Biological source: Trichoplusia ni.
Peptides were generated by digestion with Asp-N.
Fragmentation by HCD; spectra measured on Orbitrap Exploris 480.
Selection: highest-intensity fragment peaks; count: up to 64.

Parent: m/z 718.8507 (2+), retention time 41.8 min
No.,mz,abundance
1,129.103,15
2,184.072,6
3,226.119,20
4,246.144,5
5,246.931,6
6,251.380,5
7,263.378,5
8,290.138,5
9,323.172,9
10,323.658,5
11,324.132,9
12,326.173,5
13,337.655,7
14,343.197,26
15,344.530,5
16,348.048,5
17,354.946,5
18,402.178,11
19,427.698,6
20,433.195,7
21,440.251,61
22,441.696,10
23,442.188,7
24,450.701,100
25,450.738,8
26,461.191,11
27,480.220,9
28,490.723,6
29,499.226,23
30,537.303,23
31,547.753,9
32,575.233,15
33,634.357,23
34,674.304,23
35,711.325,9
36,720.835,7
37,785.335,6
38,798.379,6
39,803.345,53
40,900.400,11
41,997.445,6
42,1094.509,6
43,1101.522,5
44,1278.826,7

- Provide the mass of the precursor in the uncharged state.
  1435.687 Da = 2 × (m/z − 1.00728).

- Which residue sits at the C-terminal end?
  V, valine.

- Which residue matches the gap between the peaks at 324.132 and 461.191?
  The peaks are 137.059 apart, matching histidine (H) with residue mass 137.059.

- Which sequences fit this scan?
  DAHHNVEPPPPQV
Conf.: 99%
Not ruled out: none close

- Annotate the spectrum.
  450.701 b8++; 440.251 y4; 803.345 b7; 343.197 y3; 499.226 b9++; 674.304 b6; 634.357 y6; 537.303 y5; 226.119 int PQ; 575.233 b5; 402.178 b7++; 900.400 b8; 461.191 b4; 441.696 b8-H2O++; 323.172 int PPQ; 324.132 b3; 547.753 b10++; 480.220 int HNVE; 433.195 a4; 337.655 b6++; 442.188 b8-NH3++; 490.723 b9-NH3++; 1094.509 b10; 997.445 b9; 785.335 b7-H2O; 246.144 y2; 326.173 y3-NH3

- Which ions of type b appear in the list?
  b3, b4, b5, b6, b7, b8, b9 and b10.

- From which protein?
  Ankyrin repeat domain-containing protein 17 isoform X1 (LOC113496677, A0A7E5VUF2), residues 2262 to 2274.